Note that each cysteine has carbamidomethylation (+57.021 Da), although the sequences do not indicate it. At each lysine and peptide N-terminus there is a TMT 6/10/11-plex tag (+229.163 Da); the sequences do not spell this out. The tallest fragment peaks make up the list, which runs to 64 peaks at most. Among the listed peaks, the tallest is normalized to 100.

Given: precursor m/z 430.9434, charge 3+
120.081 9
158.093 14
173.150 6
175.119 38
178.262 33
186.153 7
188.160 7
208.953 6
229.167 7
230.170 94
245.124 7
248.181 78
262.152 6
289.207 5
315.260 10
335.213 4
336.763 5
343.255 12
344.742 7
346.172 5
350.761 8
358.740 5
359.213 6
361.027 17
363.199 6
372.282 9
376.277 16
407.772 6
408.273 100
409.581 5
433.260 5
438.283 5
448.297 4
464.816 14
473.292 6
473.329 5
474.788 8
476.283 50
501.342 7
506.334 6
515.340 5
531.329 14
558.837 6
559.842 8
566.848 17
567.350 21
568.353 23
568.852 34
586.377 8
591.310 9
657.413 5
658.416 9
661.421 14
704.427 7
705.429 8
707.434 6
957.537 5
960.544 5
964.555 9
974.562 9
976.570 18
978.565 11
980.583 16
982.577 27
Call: LKDLTSR
Reliability: 99%
Other possibilities: none close
PTMs: only the fixed ones
Elemental formula: C51[13C]8H105N13[15N]2O16
Bonds covered: 6 of 6
Interpreted peaks: 175.119 (y1) | 262.152 (y2) | 363.199 (y3) | 476.283 (y4) | 591.310 (y5) | 474.788 (y6++) | 343.255 (b1) | 350.761 (b2++) | 408.273 (b3++) | 464.816 (b4++) | 515.340 (b5++) | 158.093 (y1-NH3) | 245.124 (y2-NH3) | 346.172 (y3-NH3) | 506.334 (b5-H2O++) | 315.260 (a1) | 586.377 (KDL internal) | 230.170 (intact tag)

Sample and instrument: Origin (species): Cricetulus griseus. The sample: tmt channels: CHO-K1-IgG cells, CHL-YN-IgG cells, lung tissue (triplicates); fraction: 24. The protein sample was treated with trypsin for digestion. Acquired on Orbitrap Fusion Lumos with HCD.